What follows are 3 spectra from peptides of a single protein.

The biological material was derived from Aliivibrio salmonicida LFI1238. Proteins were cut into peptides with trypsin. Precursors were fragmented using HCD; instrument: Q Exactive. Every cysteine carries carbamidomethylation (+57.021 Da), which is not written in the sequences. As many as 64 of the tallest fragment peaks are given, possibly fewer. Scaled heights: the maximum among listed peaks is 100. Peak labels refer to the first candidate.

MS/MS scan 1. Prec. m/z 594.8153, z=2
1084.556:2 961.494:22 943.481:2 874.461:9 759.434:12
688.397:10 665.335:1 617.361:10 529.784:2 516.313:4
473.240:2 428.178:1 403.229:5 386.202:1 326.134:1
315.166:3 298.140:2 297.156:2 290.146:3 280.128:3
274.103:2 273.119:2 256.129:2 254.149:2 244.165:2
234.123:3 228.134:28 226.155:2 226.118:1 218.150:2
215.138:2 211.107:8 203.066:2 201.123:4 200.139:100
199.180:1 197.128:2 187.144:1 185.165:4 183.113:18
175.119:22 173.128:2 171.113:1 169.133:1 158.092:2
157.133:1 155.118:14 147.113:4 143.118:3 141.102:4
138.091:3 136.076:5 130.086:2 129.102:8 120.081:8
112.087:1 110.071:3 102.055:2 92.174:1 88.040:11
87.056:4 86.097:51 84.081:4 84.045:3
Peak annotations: y1 +R (175.119), y2 +D (290.146), y3 +I (403.229), y4 +I (516.313), y5 +T (617.361), y6 +A (688.397), y7 +A (759.434), y8 +D (874.461), y9 +S (961.494), b2 +NL (228.134), b3 +S (315.166), y1-17 (158.092), y2-17 (273.119), y3-17 (386.202), y9-18 (943.481), b2-17 (211.107), b3-18 (297.156), b3-17 (298.140), a1 (87.056), a2 (200.139), int LS-28 (173.128), int LS-18 (183.113), int TI-28 (187.144), int TI-18 (197.128), int LS (201.123), int SD (203.066), int TI (215.138), int SDA (274.103), immonium L/I (86.097), immonium D (88.040), immonium R-17 (112.087)
Best match: NLSDAATIIDR, confident

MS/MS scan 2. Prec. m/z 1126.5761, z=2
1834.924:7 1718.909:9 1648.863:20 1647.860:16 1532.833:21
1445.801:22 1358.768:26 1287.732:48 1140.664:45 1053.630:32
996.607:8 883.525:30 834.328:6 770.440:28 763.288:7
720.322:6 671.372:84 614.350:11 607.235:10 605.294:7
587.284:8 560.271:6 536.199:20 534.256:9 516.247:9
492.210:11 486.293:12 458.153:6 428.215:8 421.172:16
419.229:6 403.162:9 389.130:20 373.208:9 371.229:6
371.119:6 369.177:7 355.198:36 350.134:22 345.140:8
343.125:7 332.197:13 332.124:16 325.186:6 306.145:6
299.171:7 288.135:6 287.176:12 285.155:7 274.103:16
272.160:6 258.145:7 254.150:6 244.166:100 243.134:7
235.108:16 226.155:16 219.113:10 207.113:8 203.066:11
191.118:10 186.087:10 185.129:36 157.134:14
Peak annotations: y2 +PK (244.166), y3 +E (373.208), y4 +L (486.293), y5 +Q (614.350), y6 +G (671.372), y7 +V (770.440), y8 +L (883.525), y9 +L (996.607), y10 +G (1053.630), y11 +S (1140.664), y12 +F (1287.732), y13 +A (1358.768), y14 +S (1445.801), y15 +S (1532.833), y16 +D (1647.860), y17 +A (1718.909), b2 +IA (185.129), b3 +F (332.197), b4 +S (419.229), b5 +D (534.256), b6 +A (605.294), b7 +D (720.322), y2-18 (226.155), y3-18 (355.198), b5-18 (516.247), b6-18 (587.284), a2 (157.134), int GQ (186.087), int AF-28 (191.118), int SD (203.066), int FS-28 (207.113), int AF (219.113), int FS (235.108), int LE (243.134), int SGL (258.145), int SDA (274.103), int VGQ (285.155), int AFS-18 (288.135), int GQL (299.171), int AFS (306.145), int FSD-18 (332.124), int FSD (350.134), int SGLL (371.229), int SDAD (389.130), int AFSD (421.172), int GQLE (428.215), y16 iso1 (1648.863)
Best match: IAFSDADSSAFSGLLVGQLEPK, confident

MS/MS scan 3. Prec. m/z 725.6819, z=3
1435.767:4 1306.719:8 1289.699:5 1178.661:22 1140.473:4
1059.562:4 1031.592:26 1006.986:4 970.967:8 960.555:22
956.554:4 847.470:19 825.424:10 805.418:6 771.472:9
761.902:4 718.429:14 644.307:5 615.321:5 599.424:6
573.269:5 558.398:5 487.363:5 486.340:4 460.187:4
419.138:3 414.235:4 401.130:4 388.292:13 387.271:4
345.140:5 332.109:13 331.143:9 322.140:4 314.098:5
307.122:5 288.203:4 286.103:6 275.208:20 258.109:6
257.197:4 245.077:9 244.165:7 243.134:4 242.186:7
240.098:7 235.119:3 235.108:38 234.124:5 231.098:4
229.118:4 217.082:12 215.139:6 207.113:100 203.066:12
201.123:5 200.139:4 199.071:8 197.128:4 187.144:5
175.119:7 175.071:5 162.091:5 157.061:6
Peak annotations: y2 +KK (275.208), y3 +I (388.292), y4 +V (487.363), y5 +A (558.398), y6 +C (718.429), y7 +E (847.470), y8 +L (960.555), y9 +A (1031.592), y10 +F (1178.661), y11 +Q (1306.719), y12 +E (1435.767), y13^2+ +S (761.902), y14^2+ +S (805.418), y17^2+ +SDE (970.967), b2 +YA (235.108), b3 +S (322.140), y2-18 (257.197), y11-17 (1289.699), a2 (207.113), int SS-18 (157.061), int SS (175.071), int ES-18 (199.071), int SD (203.066), int LE-28 (215.139), int ES (217.082), int EQ-18 (240.098), int IK (242.186), int LE (243.134), int DE (245.077), int EQ (258.109), int SDE-18 (314.098), int CAV (331.143), int SDE (332.109), int SEQ (345.140), int SDES (419.138), int ECAV (460.187)
Best match: YASDESSEQFALECAVIKK, confident

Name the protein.
PEP-utilising enzyme (VSAL_I1726, B6EN01).

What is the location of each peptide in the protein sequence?
IAFSDADSSAFSGLLVGQLEPK (96-117), YASDESSEQFALECAVIKK (131-149), NLSDAATIIDR (167-177).

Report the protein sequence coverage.
In residues: 52 of 294, or 18%.